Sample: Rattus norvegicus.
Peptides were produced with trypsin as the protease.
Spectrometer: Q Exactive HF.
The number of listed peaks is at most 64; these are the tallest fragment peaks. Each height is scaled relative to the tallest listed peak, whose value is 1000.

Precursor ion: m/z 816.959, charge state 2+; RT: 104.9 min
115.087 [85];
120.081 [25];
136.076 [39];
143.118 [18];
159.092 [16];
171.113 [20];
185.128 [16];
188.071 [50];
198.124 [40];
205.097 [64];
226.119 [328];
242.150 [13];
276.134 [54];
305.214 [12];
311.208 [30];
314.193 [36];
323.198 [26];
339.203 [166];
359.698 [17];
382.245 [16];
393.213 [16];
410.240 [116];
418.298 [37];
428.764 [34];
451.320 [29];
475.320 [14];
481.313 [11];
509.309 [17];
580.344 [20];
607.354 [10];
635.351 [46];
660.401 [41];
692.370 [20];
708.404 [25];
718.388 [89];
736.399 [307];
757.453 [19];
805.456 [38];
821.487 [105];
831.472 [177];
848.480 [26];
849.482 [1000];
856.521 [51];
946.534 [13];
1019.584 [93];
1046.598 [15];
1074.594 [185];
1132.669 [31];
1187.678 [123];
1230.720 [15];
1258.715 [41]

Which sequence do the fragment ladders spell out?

Converting the precursor at m/z 816.959 (2+) to neutral mass gives 1631.903 Da.

b series, N-terminal end first, starting from the mass of a proton (1.007):
b1 418.298: +417.291 = L/I with the terminal +304.21
b2 475.320: +57.022 = G
b3 635.351: +160.031 = C(+57.02)
b4 736.399: +101.048 = T
b5 849.482: +113.083 = L/I
b6 946.534: +97.052 = P
b7 1074.594: +128.060 = Q
b8 1187.678: +113.084 = L/I
b9 1258.715: +71.037 = A
MH+ minus water minus the last b ion: 356.19 = an unresolved gap

Together the steps give [TMTpro]-LGC[Carbamidomethyl]TLPQLA<356.19>, with each open stretch written as its mass. I and L are not distinguished.

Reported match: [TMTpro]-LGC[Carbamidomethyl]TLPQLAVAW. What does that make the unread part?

The gap of 356.19 is VAW, calculated 356.185.
The whole peptide comes to 1631.903 Da, against 1631.903 measured.

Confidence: high, 99%
Marked peaks: 143.118 int(AV-CO), 159.092 imm W, 171.113 int(AV), 185.128 int(LA), 198.124 int(PQ-CO), 205.097 y1, 226.119 int(PQ), 242.150 int(QL), 276.134 y2, 305.214 cleaved tag, 339.203 int(LPQ), 410.240 int(PQLA), 418.298 b1, 475.320 b2, 509.309 int(PQLAV), 580.344 int(PQLAVA), 607.354 a3, 635.351 b3, 708.404 a4, 718.388 b4-H2O, 736.399 b4, 821.487 a5, 831.472 b5-H2O, 849.482 b5, 946.534 b6, 1046.598 a7, 1074.594 b7, 1187.678 b8, 1230.720 a9, 1258.715 b9